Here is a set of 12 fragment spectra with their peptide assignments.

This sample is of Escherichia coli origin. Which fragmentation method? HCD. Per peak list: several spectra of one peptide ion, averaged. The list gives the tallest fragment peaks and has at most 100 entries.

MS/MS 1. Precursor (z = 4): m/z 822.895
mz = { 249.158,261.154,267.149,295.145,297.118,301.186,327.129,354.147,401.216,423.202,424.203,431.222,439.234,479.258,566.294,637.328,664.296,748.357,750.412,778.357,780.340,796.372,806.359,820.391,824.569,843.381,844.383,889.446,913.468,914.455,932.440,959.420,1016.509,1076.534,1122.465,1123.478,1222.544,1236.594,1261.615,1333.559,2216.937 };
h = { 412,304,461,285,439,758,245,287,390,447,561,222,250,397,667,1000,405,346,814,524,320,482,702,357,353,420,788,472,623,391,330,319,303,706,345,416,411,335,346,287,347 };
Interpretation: EFRDSGKPVYAVGENYSQGQYYLASFANK (0.90)
Mods: none
Intensity explained: 31%
Cleavages seen: 10 of 28
Protein match: Protease 4 (sppA, P08395)
Peak assignments: 261.15 = y2; 431.22 = internal PVYA; 479.26 = y4; 566.29 = y5; 637.33 = y6; 750.41 = y7; 820.39 = b7; 913.47 = y8; 1016.51 = b9; 1076.53 = y9; 1261.62 = y11

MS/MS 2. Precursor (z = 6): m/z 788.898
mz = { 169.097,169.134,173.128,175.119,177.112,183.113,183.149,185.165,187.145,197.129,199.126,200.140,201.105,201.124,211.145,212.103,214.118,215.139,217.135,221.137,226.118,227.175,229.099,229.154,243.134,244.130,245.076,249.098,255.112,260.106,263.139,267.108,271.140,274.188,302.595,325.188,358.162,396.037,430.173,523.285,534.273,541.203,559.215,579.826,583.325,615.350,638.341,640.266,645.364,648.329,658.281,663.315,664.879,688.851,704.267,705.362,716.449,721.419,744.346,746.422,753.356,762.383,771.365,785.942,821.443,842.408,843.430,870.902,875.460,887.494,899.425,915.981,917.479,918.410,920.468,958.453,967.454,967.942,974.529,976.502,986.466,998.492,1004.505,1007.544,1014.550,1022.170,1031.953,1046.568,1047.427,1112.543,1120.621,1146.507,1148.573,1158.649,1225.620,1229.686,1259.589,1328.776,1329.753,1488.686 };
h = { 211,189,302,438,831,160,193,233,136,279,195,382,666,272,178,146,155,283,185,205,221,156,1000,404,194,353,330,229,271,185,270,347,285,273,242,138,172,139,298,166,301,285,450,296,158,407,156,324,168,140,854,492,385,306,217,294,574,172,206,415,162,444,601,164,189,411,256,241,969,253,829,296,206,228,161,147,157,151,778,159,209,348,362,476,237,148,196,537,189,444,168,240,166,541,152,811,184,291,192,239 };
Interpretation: EHYEVIAGVNIPMLVETLMARDDDPSFDELVALAVETGREGVK (0.99)
Mods: none
Intensity explained: 39%
Cleavages seen: 20 of 42
Protein match: PTS system mannose-specific EIIAB component (manX, P69797)
Peak assignments: 229.15 = y2-NH3; 249.10 = b2-H2O; 267.11 = b2; 271.14 = internal GVN; 325.19 = internal NIP; 358.16 = internal DEL; 430.17 = b3; 523.29 = y10++; 541.20 = b4-H2O; 559.22 = b4; 579.83 = y11++; 615.35 = y12++; 640.27 = b5-H2O; 645.36 = y6; 658.28 = b5; 664.88 = y13++; 721.42 = y14++; 746.42 = y7; 753.36 = b6-H2O; 771.37 = b6; 785.94 = y15++; 842.41 = b7; 875.46 = y8; 899.43 = b8; 974.53 = y9; 998.49 = b9; 1112.54 = b10; 1158.65 = y11; 1225.62 = b11; 1229.69 = y12

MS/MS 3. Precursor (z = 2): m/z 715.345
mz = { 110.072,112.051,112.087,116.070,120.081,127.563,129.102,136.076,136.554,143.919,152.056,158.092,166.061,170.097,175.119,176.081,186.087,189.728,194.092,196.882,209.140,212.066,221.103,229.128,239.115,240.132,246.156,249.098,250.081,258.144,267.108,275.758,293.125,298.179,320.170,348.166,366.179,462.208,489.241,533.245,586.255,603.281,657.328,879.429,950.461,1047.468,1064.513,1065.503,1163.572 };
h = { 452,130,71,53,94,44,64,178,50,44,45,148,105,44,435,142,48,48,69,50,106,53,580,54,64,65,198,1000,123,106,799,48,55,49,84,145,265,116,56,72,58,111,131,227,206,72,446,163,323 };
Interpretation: EHVNAYLNNEAR (0.99)
Mods: none
Intensity explained: 70%
Cleavages seen: 8 of 11
Peak assignments: 110.07 = imm. H; 112.09 = imm. R-NH3; 136.08 = imm. Y; 158.09 = y1-NH3; 175.12 = y1; 186.09 = internal NA; 229.13 = y2-NH3; 239.12 = a2; 246.16 = y2; 249.10 = b2-H2O; 267.11 = b2; 348.17 = b3-H2O; 366.18 = b3; 462.21 = b4-H2O; 489.24 = y4; 533.25 = b5-H2O; 586.26 = y5-NH3; 603.28 = y5; 879.43 = y7; 950.46 = y8; 1064.51 = y9; 1065.50 = y9 M+1; 1163.57 = y10

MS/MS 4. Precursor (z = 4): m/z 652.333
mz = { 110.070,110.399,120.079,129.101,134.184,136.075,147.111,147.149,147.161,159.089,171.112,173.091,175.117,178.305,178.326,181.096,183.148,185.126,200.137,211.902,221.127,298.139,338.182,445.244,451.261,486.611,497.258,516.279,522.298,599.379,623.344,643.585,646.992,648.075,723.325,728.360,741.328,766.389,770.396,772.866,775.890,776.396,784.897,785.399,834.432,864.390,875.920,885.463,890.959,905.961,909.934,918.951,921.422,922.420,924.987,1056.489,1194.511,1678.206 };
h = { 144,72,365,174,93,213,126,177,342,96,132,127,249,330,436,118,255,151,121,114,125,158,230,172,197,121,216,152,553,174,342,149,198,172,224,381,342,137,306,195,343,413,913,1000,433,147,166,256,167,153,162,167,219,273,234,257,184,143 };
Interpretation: E[-18.0106]DLDKGTPTVISRPESEFTAIYR (0.90)
Mods: cyclisation to pyroglutamate on E1
Intensity explained: 51%
Cleavages seen: 10 of 22
Protein match: Iron-sulfur cluster carrier protein (mrp, P0AF08)
Peak assignments: 120.08 = imm. F; 136.08 = imm. Y; 173.09 = internal TA; 175.12 = y1; 185.13 = internal AI; 338.18 = y2; 451.26 = y3; 522.30 = y4; 623.34 = y5; 648.08 = prec-NH3++++; 723.33 = b7-H2O; 728.36 = y12++; 741.33 = b7; 775.89 = y13-H2O++; 776.40 = y13-H2O++ M+1; 784.90 = y13++; 785.40 = y13++ M+1; 834.43 = y14++; 909.93 = b17-H2O++; 918.95 = b17++; 921.42 = b9-H2O

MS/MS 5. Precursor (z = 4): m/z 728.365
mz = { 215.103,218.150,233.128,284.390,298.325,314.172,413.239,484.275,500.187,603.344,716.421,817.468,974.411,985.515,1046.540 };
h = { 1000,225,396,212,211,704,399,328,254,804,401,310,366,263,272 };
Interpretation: DVVVAVGSNFTTLDPYDANDTLSQAVAK (0.90)
Mods: none
Intensity explained: 72%
Cleavages seen: 9 of 27
Protein match: Glutathione-binding protein GsiB (gsiB, P75797)
Peak assignments: 215.10 = b2; 218.15 = y2; 314.17 = b3; 413.24 = b4; 484.28 = b5; 603.34 = y6; 716.42 = y7; 817.47 = y8; 1046.54 = y10

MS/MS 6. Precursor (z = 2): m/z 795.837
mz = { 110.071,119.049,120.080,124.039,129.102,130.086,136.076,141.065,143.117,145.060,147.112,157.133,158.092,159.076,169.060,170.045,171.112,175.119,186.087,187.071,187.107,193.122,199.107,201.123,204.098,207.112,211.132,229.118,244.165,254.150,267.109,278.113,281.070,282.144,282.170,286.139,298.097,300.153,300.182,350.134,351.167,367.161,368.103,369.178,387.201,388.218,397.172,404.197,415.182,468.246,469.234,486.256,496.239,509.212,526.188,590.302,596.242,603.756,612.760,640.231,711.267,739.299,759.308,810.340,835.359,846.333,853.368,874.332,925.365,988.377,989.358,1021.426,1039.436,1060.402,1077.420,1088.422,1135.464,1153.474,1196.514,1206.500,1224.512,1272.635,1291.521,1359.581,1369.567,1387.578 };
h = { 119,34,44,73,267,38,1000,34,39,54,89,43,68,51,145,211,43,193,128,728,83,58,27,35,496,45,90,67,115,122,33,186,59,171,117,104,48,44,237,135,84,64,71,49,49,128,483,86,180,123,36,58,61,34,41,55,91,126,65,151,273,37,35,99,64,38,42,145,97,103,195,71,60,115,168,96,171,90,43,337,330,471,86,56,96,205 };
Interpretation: EGLDVN[+0.9840]SHGENAYNA (0.98)
Mods: deamidation on N6
Intensity explained: 57%
Cleavages seen: 9 of 14
Protein match: Ammonium transporter AmtB (amtB, P69681)
Peak assignments: 110.07 = imm. H; 136.08 = imm. Y; 143.12 = internal GL-CO; 159.08 = a2; 169.06 = b2-H2O; 171.11 = internal GL; 186.09 = y2-H2O; 187.07 = b2; 201.12 = internal LD-CO; 204.10 = y2; 229.12 = internal LD; 278.11 = internal YN; 282.14 = b3-H2O; 286.14 = internal GLD; 300.15 = b3; 350.13 = y3-NH3; 367.16 = y3; 397.17 = b4-H2O; 415.18 = b4; 496.24 = b5-H2O; 603.76 = b12-H2O++; 612.76 = b12++; 835.36 = b8-H2O; 853.37 = b8; 1021.43 = b10-H2O; 1039.44 = b10; 1060.40 = y10-NH3; 1077.42 = y10; 1135.46 = b11-H2O; 1153.47 = b11; 1196.51 = a12; 1206.50 = b12-H2O; 1224.51 = b12; 1291.52 = y12; 1359.58 = a13; 1369.57 = b13-H2O; 1387.58 = b13

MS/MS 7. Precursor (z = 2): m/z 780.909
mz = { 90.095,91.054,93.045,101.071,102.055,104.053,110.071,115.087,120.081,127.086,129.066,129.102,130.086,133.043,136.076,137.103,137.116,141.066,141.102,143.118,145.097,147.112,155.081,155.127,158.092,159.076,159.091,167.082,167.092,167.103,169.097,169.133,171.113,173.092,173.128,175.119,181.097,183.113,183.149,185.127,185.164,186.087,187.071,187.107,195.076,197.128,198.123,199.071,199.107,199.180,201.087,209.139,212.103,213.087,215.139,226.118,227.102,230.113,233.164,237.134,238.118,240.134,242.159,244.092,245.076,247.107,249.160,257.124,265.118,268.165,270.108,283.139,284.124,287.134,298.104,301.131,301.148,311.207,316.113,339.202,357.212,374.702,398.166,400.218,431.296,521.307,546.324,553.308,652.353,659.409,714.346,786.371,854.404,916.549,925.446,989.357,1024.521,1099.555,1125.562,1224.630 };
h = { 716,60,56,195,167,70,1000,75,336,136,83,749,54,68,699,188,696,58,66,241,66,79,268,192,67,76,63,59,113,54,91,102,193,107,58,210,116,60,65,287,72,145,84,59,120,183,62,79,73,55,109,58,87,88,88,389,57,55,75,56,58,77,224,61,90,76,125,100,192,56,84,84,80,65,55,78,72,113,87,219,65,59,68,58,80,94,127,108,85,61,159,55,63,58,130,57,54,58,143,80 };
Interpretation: EDAETVTGVIN[+0.9840]GKVK (0.90)
Mods: deamidation on N11
Intensity explained: 12%
Cleavages seen: 7 of 14
Protein match: Small ribosomal subunit protein bS1 (rpsA, P0AG67)
Peak assignments: 102.06 = a1; 129.10 = y1-H2O; 130.09 = y1-NH3; 147.11 = y1; 245.08 = b2; 298.10 = b3-H2O; 316.11 = b3; 431.30 = y4; 546.32 = y5; 659.41 = y6; 916.55 = y9

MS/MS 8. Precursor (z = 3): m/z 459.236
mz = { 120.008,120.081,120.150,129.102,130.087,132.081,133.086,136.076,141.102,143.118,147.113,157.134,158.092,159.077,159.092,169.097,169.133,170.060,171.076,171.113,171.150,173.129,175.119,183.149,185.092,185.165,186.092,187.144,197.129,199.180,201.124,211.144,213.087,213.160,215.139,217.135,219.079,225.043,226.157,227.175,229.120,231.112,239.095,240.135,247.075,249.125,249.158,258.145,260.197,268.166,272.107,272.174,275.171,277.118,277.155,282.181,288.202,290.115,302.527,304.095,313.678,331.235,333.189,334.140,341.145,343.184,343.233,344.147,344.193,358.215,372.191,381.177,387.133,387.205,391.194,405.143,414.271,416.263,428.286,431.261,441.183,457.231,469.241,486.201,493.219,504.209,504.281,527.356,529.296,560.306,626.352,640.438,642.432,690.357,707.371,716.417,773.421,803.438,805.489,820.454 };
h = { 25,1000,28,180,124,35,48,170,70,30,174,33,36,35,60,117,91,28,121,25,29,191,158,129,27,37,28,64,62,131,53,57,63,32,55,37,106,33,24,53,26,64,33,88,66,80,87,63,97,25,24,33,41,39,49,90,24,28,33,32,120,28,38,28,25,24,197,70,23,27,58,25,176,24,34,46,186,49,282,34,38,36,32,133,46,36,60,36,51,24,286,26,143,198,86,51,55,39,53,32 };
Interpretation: DMGTVVFPDAPVK (0.99)
Mods: none
Intensity explained: 42%
Cleavages seen: 10 of 12
Protein match: Cytidylate kinase (cmk, P0A6I0)
Peak assignments: 120.08 = imm. F; 129.10 = y1-H2O; 130.09 = y1-NH3; 147.11 = y1; 219.08 = a2; 240.14 = internal GTV-H2O; 247.08 = b2; 258.15 = internal GTV; 268.17 = internal APV; 272.11 = internal MGT-H2O; 290.12 = internal MGT; 304.10 = b3; 313.68 = y6++; 343.23 = y3; 344.19 = internal VFP; 381.18 = internal PDAP; 387.13 = b4-H2O; 387.21 = y7++; 405.14 = b4; 414.27 = y4; 486.20 = b5-H2O; 504.21 = b5; 529.30 = y5; 626.35 = y6; 773.42 = y7

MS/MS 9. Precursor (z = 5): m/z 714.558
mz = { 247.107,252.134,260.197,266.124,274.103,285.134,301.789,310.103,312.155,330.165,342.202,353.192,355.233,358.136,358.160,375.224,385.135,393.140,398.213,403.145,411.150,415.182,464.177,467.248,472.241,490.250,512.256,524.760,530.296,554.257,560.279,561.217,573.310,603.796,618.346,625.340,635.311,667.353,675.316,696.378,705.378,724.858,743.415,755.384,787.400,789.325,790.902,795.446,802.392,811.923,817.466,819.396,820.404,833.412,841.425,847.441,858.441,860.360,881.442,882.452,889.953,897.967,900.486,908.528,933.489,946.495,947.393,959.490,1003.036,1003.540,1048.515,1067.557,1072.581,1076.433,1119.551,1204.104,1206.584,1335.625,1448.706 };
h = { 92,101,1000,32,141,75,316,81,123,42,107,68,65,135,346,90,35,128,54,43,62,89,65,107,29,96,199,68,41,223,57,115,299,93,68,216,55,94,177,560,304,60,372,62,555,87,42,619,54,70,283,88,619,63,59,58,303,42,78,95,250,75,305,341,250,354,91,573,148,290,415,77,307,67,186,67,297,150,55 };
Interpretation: DNPTALFHQLC[+57.0215]GDRPATLLLESADIDSKDDLK (0.90)
Mods: carbamidomethylation on C11
Intensity explained: 35%
Cleavages seen: 12 of 31
Protein match: Anthranilate synthase component 1 (trpE, P00895)
Peak assignments: 260.20 = y2; 274.10 = internal SAD; 310.10 = b3-NH3; 312.16 = internal LES-H2O; 330.17 = internal LES; 353.19 = y6++; 375.22 = y3; 398.21 = internal LFH; 403.15 = internal ESAD; 411.15 = b4-NH3; 415.18 = internal ADID; 467.25 = y8++; 472.24 = y4-H2O; 490.25 = y4; 524.76 = y9++; 530.30 = internal PTALF; 560.28 = y10++; 603.80 = y11++; 618.35 = y5; 667.35 = internal PTALFH; 705.38 = y6; 724.86 = y13++; 802.39 = y7-H2O; 820.40 = y7; 933.49 = y8; 1048.52 = y9; 1119.55 = y10; 1206.58 = y11; 1335.63 = y12; 1448.71 = y13

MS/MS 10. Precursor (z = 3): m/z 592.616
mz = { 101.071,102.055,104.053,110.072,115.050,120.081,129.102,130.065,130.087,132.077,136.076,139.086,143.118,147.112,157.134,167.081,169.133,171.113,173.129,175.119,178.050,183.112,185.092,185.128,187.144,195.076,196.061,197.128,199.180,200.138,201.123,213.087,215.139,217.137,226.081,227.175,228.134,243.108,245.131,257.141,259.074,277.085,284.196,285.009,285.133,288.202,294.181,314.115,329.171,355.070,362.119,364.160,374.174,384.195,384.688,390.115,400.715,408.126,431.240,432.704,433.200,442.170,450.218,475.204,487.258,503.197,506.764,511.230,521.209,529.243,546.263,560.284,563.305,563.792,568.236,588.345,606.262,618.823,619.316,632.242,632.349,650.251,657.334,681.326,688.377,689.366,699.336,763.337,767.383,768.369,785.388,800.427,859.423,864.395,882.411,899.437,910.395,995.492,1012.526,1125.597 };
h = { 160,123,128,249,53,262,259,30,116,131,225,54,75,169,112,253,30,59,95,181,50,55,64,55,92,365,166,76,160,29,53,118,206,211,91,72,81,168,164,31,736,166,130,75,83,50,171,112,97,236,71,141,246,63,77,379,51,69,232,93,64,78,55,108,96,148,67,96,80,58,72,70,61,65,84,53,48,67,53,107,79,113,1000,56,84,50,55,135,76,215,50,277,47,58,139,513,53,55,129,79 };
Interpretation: EM[+15.9949]MLELIN[+0.9840]QPEHFK (0.98)
Mods: oxidation on M2 and deamidation on N8
Intensity explained: 55%
Cleavages seen: 11 of 13
Protein match: Ribosomal protein uL16 3-hydroxylase (roxA, P27431)
Peak assignments: 101.07 = imm. Q; 102.06 = a1; 104.05 = imm. M; 110.07 = imm. H; 120.08 = imm. F; 129.10 = y1-H2O; 130.09 = y1-NH3; 147.11 = y1; 199.18 = internal LI-CO; 213.09 = b2-CH4SO; 217.14 = internal ML-CO; 227.18 = internal LI; 245.13 = internal ML; 257.14 = internal HF-CO; 259.07 = b2-H2O; 277.09 = b2; 285.13 = internal HF; 294.18 = y2; 329.17 = y5++; 364.16 = internal PEH; 374.17 = internal MLE; 384.20 = y6-H2O++; 384.69 = y6-NH3++; 390.12 = b3-H2O; 408.13 = b3; 431.24 = y3; 487.26 = internal MLEL; 503.20 = b4-H2O; 511.23 = internal PEHF; 521.21 = b4; 560.28 = y4; 563.79 = y9++; 619.32 = y10-H2O++; 632.24 = b5-H2O; 650.25 = b5; 657.33 = y5; 699.34 = b6-CH4SO; 763.34 = b6; 767.38 = y6-H2O; 768.37 = y6-NH3; 785.39 = y6; 882.41 = y7-H2O; 995.49 = y8-H2O

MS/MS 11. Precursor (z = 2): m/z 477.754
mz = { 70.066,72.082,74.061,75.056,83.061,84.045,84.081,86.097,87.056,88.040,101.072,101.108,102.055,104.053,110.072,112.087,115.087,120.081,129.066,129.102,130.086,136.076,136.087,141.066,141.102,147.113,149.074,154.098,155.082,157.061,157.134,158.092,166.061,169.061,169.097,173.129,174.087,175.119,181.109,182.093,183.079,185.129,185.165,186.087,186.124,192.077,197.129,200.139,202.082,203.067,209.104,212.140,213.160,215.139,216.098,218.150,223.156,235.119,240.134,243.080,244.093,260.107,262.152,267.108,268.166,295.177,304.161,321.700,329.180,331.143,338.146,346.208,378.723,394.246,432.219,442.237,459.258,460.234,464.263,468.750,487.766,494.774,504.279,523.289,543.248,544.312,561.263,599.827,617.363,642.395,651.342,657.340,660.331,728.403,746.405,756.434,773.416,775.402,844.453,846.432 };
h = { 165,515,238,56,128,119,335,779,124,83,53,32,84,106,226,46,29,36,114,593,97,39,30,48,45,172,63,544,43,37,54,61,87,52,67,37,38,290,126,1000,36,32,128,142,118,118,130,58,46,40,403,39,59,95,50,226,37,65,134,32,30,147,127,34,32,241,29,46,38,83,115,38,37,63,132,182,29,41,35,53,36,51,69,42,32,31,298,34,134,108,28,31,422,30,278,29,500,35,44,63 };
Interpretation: AHEILESR (0.90); else EHALSLER (0.05)
Mods: none
Intensity explained: 25%
Cleavages seen: 6 of 7
Peak assignments for the first candidate: 84.05 = imm. E-H2O; 86.10 = imm. L/I; 102.06 = imm. E; 110.07 = imm. H; 112.09 = imm. R-NH3; 158.09 = y1-NH3; 175.12 = y1; 181.11 = a2; 209.10 = b2; 262.15 = y2; 338.15 = b3; 442.24 = y7++; 468.75 = prec-H2O++; 504.28 = y4; 617.36 = y5; 746.41 = y6

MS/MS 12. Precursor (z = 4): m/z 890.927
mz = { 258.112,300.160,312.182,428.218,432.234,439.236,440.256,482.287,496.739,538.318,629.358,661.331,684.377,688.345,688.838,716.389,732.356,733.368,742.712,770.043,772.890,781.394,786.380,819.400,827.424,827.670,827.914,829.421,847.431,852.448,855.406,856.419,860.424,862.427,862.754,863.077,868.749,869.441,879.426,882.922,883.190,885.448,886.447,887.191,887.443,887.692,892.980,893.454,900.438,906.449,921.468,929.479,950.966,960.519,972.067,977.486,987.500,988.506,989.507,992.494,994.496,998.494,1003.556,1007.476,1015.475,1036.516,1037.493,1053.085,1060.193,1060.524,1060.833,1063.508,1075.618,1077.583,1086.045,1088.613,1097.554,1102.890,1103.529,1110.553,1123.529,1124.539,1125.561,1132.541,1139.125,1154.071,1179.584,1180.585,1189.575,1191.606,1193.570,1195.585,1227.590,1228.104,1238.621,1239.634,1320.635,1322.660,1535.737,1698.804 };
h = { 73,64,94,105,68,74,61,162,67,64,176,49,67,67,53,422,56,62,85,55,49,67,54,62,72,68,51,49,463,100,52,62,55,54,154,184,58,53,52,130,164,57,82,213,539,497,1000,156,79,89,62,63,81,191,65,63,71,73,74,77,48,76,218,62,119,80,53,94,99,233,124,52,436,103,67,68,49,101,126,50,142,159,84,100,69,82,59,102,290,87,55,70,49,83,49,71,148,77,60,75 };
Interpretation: E[-18.0106]QKADMVAHVFHSVASKYDVM[+15.9949]NDLMSFGIHR (0.95)
Mods: cyclisation to pyroglutamate on E1 and oxidation on M21
Intensity explained: 25%
Cleavages seen: 16 of 30
Protein match: Ubiquinone/menaquinone biosynthesis C-methyltransferase UbiE (ubiE, P0A887)
Peak assignments: 312.18 = y2; 428.22 = b8++; 439.24 = b4; 482.29 = y4; 496.74 = b9++; 629.36 = y5; 688.35 = b12++; 688.84 = b12++ M+1; 716.39 = y6; 772.89 = b14-NH3++; 781.39 = b14++; 827.42 = a8; 829.42 = b22+++; 847.43 = y7; 855.41 = b8; 860.42 = b16++; 886.45 = prec-H2O++++; 921.47 = y15++; 960.52 = y8; 992.49 = b9; 1063.51 = b19++; 1189.58 = y10; 1238.62 = b11; 1239.63 = b11 M+1